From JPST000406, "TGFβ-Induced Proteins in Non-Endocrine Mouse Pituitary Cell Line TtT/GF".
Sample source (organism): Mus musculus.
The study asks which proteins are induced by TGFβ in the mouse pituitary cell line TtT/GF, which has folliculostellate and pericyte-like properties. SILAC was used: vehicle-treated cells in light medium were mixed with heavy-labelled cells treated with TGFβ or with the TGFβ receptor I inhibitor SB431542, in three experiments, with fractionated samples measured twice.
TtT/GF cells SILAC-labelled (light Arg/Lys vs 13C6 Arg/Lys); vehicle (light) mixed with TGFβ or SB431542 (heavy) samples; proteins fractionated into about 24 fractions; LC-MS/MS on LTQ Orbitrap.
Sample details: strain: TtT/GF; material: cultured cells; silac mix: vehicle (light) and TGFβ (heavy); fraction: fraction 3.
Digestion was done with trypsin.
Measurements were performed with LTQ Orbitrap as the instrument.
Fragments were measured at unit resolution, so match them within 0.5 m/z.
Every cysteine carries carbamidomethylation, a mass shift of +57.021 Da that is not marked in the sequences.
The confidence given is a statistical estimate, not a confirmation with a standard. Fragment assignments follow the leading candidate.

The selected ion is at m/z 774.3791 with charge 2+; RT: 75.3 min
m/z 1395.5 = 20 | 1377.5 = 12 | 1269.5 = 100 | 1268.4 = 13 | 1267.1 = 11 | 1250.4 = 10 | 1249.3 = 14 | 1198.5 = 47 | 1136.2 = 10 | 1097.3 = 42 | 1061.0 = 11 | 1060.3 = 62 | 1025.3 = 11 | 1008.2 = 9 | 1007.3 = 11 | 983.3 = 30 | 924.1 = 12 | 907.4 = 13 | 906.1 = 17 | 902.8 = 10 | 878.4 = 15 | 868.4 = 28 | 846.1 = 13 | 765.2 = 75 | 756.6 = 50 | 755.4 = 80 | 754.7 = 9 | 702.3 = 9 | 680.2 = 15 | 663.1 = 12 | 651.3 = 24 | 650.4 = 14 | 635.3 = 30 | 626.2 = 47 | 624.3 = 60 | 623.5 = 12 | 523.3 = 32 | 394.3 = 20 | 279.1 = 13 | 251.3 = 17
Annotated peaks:
y3	394.3
y4	523.3
y5	624.3
y6	755.4
y7	868.4
y8	983.3
y9	1097.3
y10	1198.5
y11	1269.5
y11^2+	635.3
b2	279.1
b6	680.2
b8	924.1
b9	1025.3
b12	1395.5
b6-17	663.1
b8-17	907.4
b9-18	1007.3
b12-18	1377.5
precursor-18^2+	765.2
y6 isotope	756.6
b9-18 isotope	1008.2
Peptide call: FMATNDLMTELQK[Label:13C(6)], probability 99%
Chemical formula: C60[13C]6H108N16O22S2
Calculated monoisotopic mass: 1546.7467 Da
Matched intensity: 69%
Precursor neutral mass: 1546.744 Da